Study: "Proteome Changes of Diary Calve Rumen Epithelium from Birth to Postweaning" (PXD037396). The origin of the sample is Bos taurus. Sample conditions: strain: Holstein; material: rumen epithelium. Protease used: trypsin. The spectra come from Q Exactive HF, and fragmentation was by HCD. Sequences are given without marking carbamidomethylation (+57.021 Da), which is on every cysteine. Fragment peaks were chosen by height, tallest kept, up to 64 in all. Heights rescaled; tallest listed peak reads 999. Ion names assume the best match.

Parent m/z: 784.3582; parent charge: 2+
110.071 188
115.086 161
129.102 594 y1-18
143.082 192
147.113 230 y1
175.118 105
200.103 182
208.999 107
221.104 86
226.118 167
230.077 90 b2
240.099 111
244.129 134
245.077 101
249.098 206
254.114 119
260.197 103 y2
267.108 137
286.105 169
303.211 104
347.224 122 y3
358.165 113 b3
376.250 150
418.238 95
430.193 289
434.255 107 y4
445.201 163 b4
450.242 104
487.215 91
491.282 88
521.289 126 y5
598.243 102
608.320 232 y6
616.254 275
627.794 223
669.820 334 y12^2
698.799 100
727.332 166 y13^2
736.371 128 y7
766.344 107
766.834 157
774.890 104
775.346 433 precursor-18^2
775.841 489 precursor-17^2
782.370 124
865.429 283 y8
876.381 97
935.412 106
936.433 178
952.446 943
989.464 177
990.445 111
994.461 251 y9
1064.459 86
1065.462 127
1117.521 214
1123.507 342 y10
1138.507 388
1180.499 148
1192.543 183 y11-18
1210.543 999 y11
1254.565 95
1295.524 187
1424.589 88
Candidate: NDKSEEEQSSSSLK 99%
Elemental formula: C61H102N18O30 | Calculated mass: 1566.7009 Da | Error: +0.6 ppm | Backbone bonds with an ion: 13 of 13 | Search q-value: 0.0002 | Precursor neutral mass: 1566.702 Da